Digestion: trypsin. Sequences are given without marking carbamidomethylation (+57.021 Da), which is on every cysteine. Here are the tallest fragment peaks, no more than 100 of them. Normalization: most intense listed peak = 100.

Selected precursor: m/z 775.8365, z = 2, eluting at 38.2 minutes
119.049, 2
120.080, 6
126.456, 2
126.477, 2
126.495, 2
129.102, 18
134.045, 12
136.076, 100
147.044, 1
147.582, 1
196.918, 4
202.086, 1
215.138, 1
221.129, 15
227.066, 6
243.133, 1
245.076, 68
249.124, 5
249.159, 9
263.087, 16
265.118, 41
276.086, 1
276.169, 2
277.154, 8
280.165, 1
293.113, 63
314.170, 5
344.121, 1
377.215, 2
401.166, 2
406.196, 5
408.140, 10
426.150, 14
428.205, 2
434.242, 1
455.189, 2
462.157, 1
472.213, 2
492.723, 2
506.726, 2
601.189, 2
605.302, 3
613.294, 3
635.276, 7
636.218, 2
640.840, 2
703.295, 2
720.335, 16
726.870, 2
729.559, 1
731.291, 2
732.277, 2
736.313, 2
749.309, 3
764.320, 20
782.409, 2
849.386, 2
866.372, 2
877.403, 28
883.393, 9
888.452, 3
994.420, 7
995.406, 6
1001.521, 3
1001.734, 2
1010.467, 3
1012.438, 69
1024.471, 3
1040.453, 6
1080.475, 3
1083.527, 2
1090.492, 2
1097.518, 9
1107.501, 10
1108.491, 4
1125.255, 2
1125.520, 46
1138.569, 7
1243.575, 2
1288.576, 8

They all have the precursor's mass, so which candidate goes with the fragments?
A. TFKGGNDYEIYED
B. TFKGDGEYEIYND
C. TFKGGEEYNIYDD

A. b and y ions matched to peaks: 13 for A, 4 for B and 4 for C.

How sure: 99%
Peak labels: imm(F) (120.080), y1 (134.045), imm(Y) (136.076), EI-CO internal (215.138), a2 (221.129), EI internal (243.133), y2-H2O (245.076), b2 (249.124), IY-CO internal (249.159), y2 (263.087), YE-CO internal (265.118), FK internal (276.169), IY internal (277.154), YE internal (293.113), GGND internal (344.121), b3 (377.215), YEI internal (406.196), y3-H2O (408.140), y3 (426.150), b4 (434.242), b9^2 (506.726), b6 (605.302), b7-NH3 (703.295), b7 (720.335), b8-NH3 (866.372), b8 (883.393), b9-H2O (994.420), b9-NH3 (995.406), b9 (1012.438), a10 (1097.518), b10-H2O (1107.501), b10-NH3 (1108.491), b10 (1125.520), b11 (1288.576)